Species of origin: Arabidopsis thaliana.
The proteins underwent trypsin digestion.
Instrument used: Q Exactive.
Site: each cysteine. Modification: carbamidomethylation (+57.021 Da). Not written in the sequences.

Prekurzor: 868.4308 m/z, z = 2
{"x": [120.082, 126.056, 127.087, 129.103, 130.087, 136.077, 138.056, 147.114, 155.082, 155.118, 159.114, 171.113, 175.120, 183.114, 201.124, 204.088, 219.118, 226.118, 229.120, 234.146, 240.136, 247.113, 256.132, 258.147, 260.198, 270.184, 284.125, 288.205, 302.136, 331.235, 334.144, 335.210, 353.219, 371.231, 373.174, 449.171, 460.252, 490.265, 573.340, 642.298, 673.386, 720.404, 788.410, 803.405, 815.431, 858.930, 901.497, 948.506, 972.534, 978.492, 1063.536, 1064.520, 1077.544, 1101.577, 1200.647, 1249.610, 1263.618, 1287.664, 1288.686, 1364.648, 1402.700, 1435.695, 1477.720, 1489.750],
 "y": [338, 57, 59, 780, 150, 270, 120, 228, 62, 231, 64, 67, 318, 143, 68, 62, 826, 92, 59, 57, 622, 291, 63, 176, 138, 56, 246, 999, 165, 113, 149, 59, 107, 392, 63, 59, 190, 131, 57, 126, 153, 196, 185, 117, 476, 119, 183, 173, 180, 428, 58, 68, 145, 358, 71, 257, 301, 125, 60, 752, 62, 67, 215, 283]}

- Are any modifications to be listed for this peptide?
  Yes, specifically oxidation on M1.

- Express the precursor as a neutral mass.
  In daltons, 1734.847, from (m/z − 1.00728) × 2.

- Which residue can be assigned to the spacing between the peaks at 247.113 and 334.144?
  A difference of 87.031 is observed; it matches serine (S), residue mass 87.032.

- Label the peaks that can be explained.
  y1-H2O	129.103
y1-NH3	130.087
y1	147.114
b2-CH4SO	183.114
a2	219.118
b2	247.113
y2	260.198
int VSD-H2O	284.125
int VSD	302.136
y3	331.235
b3	334.144
b4	449.171
y6	673.386
y7	788.410
y8	901.497
y9	972.534
y10	1101.577
y11	1200.647
y12	1287.664
y13	1402.700
y14	1489.750

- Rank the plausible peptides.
  M(ox)VSDSVEALDENVALK (confidence 0.99)

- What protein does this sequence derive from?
  Phenolic glucoside malonyltransferase 1 (PMAT1, Q940Z5), residues 366 to 381; number of other genes with the same peptide: 2.

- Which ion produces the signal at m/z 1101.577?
  mz=1101.577; ion=y10; description=the last 10 residues (EALDENVALK), charge 1+

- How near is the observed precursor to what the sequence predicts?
  The mass error is +7.2 ppm, as the calculated m/z is 868.4246.

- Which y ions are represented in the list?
  y1, y2, y3, y6, y7, y8, y9, y10, y11, y12, y13 and y14.